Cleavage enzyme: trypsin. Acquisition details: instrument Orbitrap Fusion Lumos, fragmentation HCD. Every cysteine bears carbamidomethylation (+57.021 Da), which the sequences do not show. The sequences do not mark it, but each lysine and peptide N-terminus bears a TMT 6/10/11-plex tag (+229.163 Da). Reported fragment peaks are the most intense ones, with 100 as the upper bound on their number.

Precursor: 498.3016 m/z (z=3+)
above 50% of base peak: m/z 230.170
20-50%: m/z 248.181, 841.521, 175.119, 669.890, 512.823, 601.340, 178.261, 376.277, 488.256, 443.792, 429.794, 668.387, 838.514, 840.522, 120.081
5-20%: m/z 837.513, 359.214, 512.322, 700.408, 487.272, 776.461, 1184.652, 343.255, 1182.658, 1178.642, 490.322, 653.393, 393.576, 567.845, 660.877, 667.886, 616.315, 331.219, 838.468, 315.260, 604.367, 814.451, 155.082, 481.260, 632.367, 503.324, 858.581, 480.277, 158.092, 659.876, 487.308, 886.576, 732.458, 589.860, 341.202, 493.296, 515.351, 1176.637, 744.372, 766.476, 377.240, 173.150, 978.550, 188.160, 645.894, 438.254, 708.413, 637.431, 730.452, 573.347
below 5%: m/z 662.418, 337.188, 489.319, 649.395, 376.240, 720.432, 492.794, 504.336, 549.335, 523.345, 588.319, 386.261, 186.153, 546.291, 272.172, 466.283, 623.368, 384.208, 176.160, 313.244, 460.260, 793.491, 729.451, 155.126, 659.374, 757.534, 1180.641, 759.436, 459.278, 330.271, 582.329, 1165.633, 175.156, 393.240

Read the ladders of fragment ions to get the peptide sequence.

The precursor has m/z 498.3016 and charge 3+, which gives a neutral mass of 1491.883 Da.

b series, read from the N-terminus, beginning at a proton (1.007):
b1 359.214: +358.207 = E with the terminal +229.16
b2 488.256: +129.042 = E
b3 601.340: +113.084 = L/I
b4 700.408: +99.068 = V
b5 814.451: +114.043 = N
From the final b ion to the whole peptide (MH+ minus water): 660.43 = unidentified residues

Reading, N- to C-terminus: EELVN[660.43 Da] (unresolved stretches are given as masses). Any L could be I.

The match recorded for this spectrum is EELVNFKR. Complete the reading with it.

FK(tmt)R weighs 660.427, for the gap of 660.43.
Peptide mass: 1491.882 Da (calculated).

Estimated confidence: very high, 99%
Identified fragments:
175.119: y1 +R
793.491: y4 +NFK
503.324: y6 2+ +LV
567.845: y7 2+ +E
359.214: b1 +E
488.256: b2 +E
601.340: b3 +L
700.408: b4 +V
814.451: b5 +N
158.092: y1-NH3
515.351: y2-NH3
662.418: y3-NH3
776.461: y4-NH3
331.219: a1
460.260: a2
573.347: a3
120.081: F immonium
230.170: tag ion